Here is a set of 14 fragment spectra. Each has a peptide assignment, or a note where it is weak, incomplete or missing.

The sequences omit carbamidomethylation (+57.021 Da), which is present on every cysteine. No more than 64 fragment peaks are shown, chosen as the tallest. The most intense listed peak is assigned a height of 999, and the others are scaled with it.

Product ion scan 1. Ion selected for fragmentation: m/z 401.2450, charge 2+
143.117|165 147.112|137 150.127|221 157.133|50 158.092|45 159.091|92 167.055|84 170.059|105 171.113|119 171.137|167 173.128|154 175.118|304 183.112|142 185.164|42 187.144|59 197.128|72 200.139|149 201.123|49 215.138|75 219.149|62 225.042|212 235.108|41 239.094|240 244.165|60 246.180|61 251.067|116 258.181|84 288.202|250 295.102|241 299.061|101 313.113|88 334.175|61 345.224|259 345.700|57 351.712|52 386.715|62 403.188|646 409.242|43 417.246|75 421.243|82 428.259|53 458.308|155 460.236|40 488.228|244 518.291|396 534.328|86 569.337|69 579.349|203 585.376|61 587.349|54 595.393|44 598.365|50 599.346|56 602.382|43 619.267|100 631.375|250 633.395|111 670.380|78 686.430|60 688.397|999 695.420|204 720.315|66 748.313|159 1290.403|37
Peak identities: y(1) +R (175.118); y(2) +I (288.202); y(3) +E (417.246); y(4) +T (518.291); y(5) +L (631.375); y(6) +G (688.397); b(2) +LG (171.113); y(1)-NH3 (158.092); y(6)-H2O (670.380); a(2) (143.117)
Candidate peptides:
1) LGLTEIR (strong, 95%)
Calculated mass: 800.4756 Da | Matched intensity: 31% | Cleavages seen: 6 of 6 | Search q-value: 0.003

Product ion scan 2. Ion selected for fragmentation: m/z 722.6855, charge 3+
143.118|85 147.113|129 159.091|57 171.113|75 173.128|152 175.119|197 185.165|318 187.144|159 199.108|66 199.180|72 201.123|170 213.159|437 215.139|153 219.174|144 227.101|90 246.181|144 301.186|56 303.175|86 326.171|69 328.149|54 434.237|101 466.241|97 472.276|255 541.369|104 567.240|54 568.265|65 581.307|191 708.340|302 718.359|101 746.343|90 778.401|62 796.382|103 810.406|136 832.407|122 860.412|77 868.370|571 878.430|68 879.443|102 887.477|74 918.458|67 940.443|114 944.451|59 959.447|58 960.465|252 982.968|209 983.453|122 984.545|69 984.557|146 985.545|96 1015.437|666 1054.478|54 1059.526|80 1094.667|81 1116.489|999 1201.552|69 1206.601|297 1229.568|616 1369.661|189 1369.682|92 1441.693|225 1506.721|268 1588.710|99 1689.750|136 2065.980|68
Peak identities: no assignments
Candidate peptides: not identified

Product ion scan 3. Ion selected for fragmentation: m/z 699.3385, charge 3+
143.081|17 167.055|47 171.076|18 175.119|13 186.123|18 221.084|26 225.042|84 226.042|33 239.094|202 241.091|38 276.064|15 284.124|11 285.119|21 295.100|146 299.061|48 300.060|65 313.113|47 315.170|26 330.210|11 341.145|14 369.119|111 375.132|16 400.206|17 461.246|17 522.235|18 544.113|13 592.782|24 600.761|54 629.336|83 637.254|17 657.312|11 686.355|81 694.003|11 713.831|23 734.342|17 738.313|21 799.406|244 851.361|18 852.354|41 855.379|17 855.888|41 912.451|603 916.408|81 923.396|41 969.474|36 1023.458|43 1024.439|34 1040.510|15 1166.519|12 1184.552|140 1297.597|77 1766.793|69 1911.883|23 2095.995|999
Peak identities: no assignments
Candidate peptides: unidentified

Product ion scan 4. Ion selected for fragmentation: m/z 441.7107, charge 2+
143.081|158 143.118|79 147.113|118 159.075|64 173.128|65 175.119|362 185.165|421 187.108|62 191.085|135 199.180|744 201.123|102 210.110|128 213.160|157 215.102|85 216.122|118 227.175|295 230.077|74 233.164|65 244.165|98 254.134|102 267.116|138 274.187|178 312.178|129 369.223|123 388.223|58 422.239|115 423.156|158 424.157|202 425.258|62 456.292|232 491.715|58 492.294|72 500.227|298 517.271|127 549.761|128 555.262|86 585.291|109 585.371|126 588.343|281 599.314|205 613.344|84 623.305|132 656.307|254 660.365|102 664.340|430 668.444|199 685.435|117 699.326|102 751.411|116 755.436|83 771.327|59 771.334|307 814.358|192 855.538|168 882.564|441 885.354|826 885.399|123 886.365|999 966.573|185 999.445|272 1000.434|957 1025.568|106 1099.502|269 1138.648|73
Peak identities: y(1) +R (175.119); y(2) +V (274.187); y(4) +QD (517.271); y(5) +F (664.340); a(2) (191.085)
Candidate peptides:
1) SMFQDVR (weak, 60%)
2) other (weak, 40%)

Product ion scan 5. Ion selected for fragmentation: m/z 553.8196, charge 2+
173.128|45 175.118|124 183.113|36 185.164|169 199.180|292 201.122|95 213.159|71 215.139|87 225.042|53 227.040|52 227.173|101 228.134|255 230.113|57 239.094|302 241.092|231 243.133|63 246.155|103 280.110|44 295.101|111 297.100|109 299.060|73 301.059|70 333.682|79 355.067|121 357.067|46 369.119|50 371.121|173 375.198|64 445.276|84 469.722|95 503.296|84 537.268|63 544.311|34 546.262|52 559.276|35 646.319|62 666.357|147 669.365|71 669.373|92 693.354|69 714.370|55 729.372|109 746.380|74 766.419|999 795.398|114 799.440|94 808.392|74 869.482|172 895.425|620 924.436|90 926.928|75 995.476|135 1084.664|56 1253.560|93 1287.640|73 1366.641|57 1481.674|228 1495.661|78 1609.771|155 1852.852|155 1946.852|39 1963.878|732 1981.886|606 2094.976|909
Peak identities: y(1) +R (175.118); y(6) (669.365); y(7) +P (766.419); b(2) +IN (228.134); y(7)-NH3(2+) (375.198)
Candidate peptides:
1) INIPPPSVNR (moderate, 70%)
2) other (very weak, 30%)

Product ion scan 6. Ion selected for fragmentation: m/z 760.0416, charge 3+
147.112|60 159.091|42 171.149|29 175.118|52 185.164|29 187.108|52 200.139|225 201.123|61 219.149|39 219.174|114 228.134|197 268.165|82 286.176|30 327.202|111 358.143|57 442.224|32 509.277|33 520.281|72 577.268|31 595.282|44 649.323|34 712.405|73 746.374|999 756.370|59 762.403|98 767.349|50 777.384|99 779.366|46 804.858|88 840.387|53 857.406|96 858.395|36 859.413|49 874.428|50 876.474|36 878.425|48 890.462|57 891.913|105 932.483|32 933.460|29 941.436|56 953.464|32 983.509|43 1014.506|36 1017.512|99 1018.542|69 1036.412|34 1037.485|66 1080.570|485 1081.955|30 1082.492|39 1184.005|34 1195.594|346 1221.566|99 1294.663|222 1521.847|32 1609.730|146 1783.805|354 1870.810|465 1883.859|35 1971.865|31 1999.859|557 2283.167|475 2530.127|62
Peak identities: no assignments
Candidate peptides: none found

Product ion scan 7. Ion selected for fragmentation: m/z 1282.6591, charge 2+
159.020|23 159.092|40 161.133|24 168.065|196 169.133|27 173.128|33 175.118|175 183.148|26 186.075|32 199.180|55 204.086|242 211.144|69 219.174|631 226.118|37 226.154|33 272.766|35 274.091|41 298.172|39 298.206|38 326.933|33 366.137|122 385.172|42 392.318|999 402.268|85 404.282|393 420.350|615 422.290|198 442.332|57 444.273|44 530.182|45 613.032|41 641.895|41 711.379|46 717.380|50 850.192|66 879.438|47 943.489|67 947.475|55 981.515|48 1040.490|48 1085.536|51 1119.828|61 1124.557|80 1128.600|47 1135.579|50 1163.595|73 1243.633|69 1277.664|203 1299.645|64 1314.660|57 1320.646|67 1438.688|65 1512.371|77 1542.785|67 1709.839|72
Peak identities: no assignments
Candidate peptides: none found

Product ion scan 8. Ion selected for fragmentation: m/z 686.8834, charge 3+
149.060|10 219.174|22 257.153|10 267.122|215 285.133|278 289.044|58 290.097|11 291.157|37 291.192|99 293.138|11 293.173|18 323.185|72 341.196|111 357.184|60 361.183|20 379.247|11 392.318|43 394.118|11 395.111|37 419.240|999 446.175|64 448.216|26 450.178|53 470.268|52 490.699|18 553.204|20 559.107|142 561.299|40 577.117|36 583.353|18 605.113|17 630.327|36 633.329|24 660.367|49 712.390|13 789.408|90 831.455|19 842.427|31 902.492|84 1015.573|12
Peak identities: no assignments
Candidate peptides: unassigned

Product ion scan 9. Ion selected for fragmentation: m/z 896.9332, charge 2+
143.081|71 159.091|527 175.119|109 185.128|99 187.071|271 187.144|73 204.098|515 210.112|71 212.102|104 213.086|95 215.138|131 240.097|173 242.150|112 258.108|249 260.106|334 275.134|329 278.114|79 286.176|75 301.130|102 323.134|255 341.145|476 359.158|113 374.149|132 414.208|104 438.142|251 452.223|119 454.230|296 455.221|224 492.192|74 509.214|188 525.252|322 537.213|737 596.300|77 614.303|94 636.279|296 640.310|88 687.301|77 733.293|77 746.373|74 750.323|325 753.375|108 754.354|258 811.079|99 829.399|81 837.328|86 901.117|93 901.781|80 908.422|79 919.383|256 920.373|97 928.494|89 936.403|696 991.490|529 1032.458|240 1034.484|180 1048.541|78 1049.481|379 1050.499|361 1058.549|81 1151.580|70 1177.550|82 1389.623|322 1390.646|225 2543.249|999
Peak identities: no assignments
Candidate peptides: no confident match

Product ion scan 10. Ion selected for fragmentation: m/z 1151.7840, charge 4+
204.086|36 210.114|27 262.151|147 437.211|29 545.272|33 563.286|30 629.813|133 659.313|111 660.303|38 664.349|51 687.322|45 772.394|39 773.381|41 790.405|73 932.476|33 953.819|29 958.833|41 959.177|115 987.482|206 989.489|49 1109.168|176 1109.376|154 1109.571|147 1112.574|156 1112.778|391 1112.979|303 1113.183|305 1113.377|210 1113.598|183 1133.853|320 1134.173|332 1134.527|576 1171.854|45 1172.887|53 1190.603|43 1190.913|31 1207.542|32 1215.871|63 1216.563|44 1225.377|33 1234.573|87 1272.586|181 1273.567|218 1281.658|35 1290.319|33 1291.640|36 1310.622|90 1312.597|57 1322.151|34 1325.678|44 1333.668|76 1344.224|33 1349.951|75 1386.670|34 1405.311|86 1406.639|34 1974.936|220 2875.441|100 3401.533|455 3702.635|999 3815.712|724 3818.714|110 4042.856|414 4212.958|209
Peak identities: y(8) (987.482); y(10)(2+) +RD (629.813); y(11)(2+) +D (687.322); y(29)(3+) (1171.854); b(6) (563.286); b(8) +NI (790.405); y(21)-NH3(2+) (1312.597); b(6)-H2O (545.272); b(7)-H2O (659.313); b(7)-NH3 (660.303); b(8)-H2O (772.394); b(8)-NH3 (773.381)
Candidate peptides:
1) TAGYGINILGMDPLSTPFDNEFYNGLCNRDRDGNTLTYYR (weak, 60%)
2) other (weak, 40%)

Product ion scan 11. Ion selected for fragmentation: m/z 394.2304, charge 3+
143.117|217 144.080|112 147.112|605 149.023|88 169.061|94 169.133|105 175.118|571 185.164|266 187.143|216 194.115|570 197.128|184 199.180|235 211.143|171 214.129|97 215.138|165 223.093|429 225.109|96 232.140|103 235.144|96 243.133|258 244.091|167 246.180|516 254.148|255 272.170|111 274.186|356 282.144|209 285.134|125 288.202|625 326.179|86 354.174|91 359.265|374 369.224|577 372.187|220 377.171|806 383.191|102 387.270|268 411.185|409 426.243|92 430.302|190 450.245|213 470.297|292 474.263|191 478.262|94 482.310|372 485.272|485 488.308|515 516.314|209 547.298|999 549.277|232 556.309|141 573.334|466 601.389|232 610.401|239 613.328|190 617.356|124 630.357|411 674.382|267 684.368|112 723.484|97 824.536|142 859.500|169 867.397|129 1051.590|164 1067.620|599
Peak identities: no assignments
Candidate peptides: no reliable match

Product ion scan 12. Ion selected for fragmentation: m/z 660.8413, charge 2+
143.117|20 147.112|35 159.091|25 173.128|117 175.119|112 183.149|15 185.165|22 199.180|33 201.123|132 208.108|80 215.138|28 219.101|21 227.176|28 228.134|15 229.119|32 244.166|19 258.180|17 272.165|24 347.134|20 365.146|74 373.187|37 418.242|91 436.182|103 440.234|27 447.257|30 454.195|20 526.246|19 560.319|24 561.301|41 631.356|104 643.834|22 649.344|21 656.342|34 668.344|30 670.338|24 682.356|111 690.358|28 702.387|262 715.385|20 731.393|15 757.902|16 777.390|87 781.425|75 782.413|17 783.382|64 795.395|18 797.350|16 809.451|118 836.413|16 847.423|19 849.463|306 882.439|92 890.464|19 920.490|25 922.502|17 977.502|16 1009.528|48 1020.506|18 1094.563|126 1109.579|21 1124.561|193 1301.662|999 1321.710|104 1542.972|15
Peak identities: no assignments
Candidate peptides: no peptide assigned

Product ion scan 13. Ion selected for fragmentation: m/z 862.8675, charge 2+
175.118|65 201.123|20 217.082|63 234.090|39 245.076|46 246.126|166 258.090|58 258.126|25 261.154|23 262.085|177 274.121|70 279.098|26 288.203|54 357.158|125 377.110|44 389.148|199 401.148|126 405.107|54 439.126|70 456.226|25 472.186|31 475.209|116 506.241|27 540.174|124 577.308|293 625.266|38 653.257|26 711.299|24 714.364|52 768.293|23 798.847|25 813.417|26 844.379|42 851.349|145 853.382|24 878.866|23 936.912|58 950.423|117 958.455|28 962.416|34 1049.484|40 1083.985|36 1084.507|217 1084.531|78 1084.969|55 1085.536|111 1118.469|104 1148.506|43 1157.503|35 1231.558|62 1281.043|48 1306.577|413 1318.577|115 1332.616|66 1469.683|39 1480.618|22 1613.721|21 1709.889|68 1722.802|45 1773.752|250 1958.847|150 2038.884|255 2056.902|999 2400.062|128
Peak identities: no assignments
Candidate peptides: unassigned

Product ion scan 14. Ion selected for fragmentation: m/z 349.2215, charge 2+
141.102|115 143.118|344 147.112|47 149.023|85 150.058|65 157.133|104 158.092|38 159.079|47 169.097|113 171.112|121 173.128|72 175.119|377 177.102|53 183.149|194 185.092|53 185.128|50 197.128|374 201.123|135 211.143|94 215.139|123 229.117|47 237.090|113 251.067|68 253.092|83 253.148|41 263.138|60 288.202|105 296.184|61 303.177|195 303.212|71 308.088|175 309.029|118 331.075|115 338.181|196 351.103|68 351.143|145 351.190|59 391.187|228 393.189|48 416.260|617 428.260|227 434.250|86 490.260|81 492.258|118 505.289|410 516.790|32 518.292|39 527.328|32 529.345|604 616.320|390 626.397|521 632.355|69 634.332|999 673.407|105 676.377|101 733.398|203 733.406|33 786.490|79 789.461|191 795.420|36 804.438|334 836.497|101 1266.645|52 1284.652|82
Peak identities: y(1) +R (175.119); y(3) +GA (303.177); y(4) +L (416.260); y(5) +L (529.345); y(6) +P (626.397); b(2) +AP (169.097); y(1)-NH3 (158.092); a(2) (141.102)
Candidate peptides:
1) APLLGAR (strong, 85%)
2) other (very weak, 15%)
Calculated mass: 696.4283 Da | Matched intensity: 25% | Cleavages seen: 5 of 6 | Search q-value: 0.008

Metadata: The sample material stems from Homo sapiens. Proteolytic enzyme: trypsin. The data come from Q Exactive.